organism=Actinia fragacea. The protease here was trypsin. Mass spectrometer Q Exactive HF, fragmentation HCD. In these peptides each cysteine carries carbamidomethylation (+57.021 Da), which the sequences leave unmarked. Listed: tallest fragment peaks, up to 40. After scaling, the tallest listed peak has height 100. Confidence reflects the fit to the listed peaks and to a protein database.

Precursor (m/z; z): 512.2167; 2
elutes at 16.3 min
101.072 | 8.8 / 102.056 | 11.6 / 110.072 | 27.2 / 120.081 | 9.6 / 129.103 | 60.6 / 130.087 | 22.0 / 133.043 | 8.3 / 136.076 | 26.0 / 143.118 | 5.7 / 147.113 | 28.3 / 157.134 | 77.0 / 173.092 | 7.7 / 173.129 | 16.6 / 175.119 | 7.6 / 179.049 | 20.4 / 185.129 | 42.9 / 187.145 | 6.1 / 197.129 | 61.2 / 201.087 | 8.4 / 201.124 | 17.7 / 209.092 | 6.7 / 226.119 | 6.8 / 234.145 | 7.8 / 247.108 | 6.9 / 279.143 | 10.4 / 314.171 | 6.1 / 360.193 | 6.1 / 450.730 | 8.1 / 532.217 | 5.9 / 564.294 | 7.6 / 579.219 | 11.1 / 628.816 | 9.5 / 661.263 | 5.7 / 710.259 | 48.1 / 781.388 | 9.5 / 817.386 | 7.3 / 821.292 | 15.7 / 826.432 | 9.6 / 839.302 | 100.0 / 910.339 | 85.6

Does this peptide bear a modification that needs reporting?
No modification to report.

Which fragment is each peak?
839.30 → y6+
910.34 → y7+
157.13 → a2+
710.26 → y5+
185.13 → b2+
179.05 → y1+
821.29 → y6-H2O+
102.06 → imm(E)
579.22 → y4+
201.09 → internal AE
133.04 → imm(C(cam))
173.09 → internal AE-CO
314.17 → b3+
532.22 → internal EMRD

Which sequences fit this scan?
* LAEMRDEC: 0.99

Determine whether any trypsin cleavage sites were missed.
missed=1; after R5.